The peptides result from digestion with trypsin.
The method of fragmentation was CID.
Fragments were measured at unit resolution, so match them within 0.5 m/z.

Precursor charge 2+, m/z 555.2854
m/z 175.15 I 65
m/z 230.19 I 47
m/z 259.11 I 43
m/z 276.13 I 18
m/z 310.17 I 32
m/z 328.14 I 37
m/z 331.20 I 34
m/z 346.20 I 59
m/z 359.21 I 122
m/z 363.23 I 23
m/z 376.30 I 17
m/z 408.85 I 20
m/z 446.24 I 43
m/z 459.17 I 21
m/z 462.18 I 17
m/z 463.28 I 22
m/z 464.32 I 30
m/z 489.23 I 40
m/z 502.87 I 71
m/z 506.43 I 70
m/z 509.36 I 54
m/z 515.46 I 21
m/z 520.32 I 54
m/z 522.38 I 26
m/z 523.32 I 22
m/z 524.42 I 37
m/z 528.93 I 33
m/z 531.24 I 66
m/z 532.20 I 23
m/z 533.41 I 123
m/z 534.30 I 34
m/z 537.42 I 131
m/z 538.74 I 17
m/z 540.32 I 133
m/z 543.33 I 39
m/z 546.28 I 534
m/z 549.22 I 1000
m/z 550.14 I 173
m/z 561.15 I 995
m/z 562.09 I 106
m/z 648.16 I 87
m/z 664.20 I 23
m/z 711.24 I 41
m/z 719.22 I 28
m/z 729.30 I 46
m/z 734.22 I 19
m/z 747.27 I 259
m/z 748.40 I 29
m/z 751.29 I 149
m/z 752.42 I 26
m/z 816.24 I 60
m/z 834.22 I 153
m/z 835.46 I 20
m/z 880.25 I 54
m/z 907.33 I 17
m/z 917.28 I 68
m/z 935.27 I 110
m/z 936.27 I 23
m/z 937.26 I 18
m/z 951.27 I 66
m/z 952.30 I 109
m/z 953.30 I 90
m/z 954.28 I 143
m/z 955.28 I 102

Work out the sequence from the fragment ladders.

Precursor: m/z 555.2854; charge: 2+; neutral mass: 1108.556 Da.

In the y series, reading runs from the C-terminus and begins at water plus a proton (19.018):
y1 175.15: +156.13 = R
y2 276.13: +100.98 = T
y3 363.23: +87.10 = S
y? 549.22: +185.99 = tentatively W, or A + D, or E + G, or S + V, order unknown
y? 664.20: +114.98 = D
y? 751.29: +87.09 = S
Step from the final y ion to the whole peptide (MH+): 358.27 = E with the terminal +229.16

The b ladder begins at 1.007 (a proton) and is read from the N-terminus:
b1 359.21: +358.20 = E with the terminal +229.16
b2 446.24: +87.03 = S
b3 561.15: +114.91 = D
b4 648.16: +87.01 = S
b5 747.27: +99.11 = V
b6 834.22: +86.95 = S
b7 935.27: +101.05 = T
From the end of the b ladder to the whole peptide (MH+, less water): 156.28 = R

The matched peptide reads [+229.1629]-ESDSVSTR and has a calculated mass of 1108.556 Da.

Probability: 0.99
Peak labels: 175.15 [y1]; 259.11 [y2-NH3]; 276.13 [y2]; 331.20 [a1]; 359.21 [b1]; 363.23 [y3]; 446.24 [b2]; 531.24 [y5-H2O]; 533.41 [a3]; 546.28 [prec-H2O^2]; 549.22 [y5]; 550.14 [y5 iso1]; 561.15 [b3]; 562.09 [b3 iso1]; 648.16 [b4]; 664.20 [y6]; 729.30 [b5-H2O]; 747.27 [b5]; 748.40 [b5 iso1]; 751.29 [y7]; 752.42 [y7 iso1]; 816.24 [b6-H2O]; 834.22 [b6]; 917.28 [b7-H2O]; 935.27 [b7]; 936.27 [b7 iso1]